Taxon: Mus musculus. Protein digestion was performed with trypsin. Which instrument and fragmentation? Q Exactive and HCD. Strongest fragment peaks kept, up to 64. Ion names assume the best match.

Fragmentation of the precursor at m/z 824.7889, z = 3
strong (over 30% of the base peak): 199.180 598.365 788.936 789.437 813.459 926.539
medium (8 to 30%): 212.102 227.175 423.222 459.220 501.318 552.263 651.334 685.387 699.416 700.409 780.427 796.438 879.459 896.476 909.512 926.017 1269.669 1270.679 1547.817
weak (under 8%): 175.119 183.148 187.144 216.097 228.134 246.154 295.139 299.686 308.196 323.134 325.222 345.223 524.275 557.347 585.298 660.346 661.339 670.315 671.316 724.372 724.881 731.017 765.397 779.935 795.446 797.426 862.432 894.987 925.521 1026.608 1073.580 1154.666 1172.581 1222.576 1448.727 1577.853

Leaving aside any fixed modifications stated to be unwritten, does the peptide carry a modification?
Yes, the peptide bears a diglycine remnant of ubiquitin on K4.

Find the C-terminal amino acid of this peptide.
Arginine (R)

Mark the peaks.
{"175.12": "y1", "246.15": "y2", "345.22": "y3", "501.32": "y5", "598.37": "y6", "299.69": "y6++", "699.42": "y7", "813.46": "y8", "926.54": "y9", "1154.67": "y11", "1269.67": "y12", "788.94": "y15++", "227.18": "b2", "685.39": "b5", "896.48": "b7", "724.37": "b12++", "795.45": "y8-H2O", "796.44": "y8-NH3", "909.51": "y9-NH3", "779.94": "y15-H2O++", "780.43": "y15-NH3++", "879.46": "b7-NH3", "651.33": "b11-NH3++", "765.40": "b13-NH3++", "199.18": "a2", "212.10": "int(PN)", "216.10": "int(NT)", "228.13": "int(IN)", "308.20": "int(PPI)", "423.22": "int(PPID)", "459.22": "int(SK(gg)E)", "552.26": "int(PPIDE)", "789.44": "y15++ 13C", "1270.68": "y12 13C"}

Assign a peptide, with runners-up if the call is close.
LLSK(gg)EPNPPIDEVINTPGVVAR
Probability: 0.99
Could also be: none